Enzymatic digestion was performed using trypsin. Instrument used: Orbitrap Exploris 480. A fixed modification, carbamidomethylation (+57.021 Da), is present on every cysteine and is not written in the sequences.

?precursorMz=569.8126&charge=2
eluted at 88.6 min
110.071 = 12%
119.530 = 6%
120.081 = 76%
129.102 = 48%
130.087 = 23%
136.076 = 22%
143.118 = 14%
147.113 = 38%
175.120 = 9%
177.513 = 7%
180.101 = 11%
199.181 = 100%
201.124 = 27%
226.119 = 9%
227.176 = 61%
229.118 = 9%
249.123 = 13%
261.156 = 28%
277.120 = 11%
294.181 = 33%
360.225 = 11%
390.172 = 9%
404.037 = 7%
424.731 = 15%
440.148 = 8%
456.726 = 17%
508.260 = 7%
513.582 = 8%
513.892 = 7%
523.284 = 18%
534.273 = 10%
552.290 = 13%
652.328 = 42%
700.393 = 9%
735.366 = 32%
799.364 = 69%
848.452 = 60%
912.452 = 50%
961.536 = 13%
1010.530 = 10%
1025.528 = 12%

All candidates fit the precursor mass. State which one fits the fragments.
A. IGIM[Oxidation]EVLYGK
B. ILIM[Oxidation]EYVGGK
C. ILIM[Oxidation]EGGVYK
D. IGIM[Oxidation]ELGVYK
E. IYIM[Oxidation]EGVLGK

B, namely ILIM[Oxidation]EYVGGK. Matching b and y ions: 2 for A, 10 for B, 8 for C, 2 for D and 2 for E.

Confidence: 0.99
Annotated peaks:
ion	m/z
a2	199.181
y7	799.364
b2	227.176
y8-64	848.452
y8	912.452
y1-18	129.102
y6	652.328
y1	147.113
y7-64	735.366
y3	261.156
y1-17	130.087
immonium Y	136.076
y5	523.284
y8^2	456.726
y8-64^2	424.731
y9-64	961.536
y9	1025.528
y4	360.225
int. IM[Oxidation]E	390.172
int. M[Oxidation]EY	440.148